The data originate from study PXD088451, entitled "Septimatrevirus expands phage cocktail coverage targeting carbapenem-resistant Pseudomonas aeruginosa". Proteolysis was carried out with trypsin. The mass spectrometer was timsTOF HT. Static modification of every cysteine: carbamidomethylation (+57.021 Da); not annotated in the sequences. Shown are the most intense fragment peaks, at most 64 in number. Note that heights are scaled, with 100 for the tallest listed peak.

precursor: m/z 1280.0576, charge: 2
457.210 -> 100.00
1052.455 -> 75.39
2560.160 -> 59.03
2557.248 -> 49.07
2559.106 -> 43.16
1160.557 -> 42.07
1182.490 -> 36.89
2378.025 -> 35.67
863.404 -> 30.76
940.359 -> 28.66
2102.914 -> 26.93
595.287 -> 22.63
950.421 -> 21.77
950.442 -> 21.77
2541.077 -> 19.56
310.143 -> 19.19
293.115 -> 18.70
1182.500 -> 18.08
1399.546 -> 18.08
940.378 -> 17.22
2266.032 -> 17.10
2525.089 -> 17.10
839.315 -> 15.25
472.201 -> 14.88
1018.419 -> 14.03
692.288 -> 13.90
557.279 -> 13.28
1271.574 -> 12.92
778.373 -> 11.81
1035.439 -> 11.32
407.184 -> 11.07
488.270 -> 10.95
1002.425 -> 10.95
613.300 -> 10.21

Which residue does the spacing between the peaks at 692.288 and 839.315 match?
A gap of 147.027 fits methionine (M) with oxidation, residue mass 147.035.

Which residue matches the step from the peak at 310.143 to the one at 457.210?
They sit 147.067 apart, and that matches phenylalanine (F) (residue mass 147.068).

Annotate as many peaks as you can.
293.115 (y2-17), 310.143 (y2), 457.210 (y3), 472.201 (b4), 613.300 (y5), 692.288 (b6), 839.315 (b7), 863.404 (y7), 940.378 (b8), 950.421 (y8), 1035.439 (b9-18), 1160.557 (y10), 1182.500 (b10), 1399.546 (b12), 2102.914 (b19), 2378.025 (b21), 2559.106 (precursor)

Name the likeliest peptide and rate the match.
1. IDENGYM[Oxidation]TIEGCPISSYGVFQY [0.99]

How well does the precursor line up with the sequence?
We calculate m/z 1280.0563, so the error is +1.0 ppm.